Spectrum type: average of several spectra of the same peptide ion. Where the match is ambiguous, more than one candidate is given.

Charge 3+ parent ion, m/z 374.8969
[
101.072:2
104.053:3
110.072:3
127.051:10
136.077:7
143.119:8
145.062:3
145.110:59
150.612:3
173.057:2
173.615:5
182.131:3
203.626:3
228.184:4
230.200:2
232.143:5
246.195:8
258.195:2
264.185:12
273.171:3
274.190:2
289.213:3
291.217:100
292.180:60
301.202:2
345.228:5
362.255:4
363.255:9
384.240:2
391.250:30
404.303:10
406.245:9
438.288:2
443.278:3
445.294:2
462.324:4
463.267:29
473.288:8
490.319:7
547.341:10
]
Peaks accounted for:
291.22  y1 +K(itraq4)
406.25  y2 +D
203.63  y2^2
463.27  y3 +G
292.18  b1 +(itraq4)-F
391.25  b2 +V
490.32  b3 +V
547.34  b4 +G
274.19  y1-NH3
264.19  a1
363.26  a2
462.32  a3
145.06  internal GD-CO
173.06  internal GD
145.11  whole tag
Top candidate: (itraq4)-FVVGLGDK(itraq4), confident
Modifications: an iTRAQ 4-plex tag on the N-terminus and an iTRAQ 4-plex tag on K8
Calculated mass: 1121.6688 Da
Stretches of unproven order: none

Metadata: The origin of the sample is Plasmodium falciparum. Fragmented using HCD.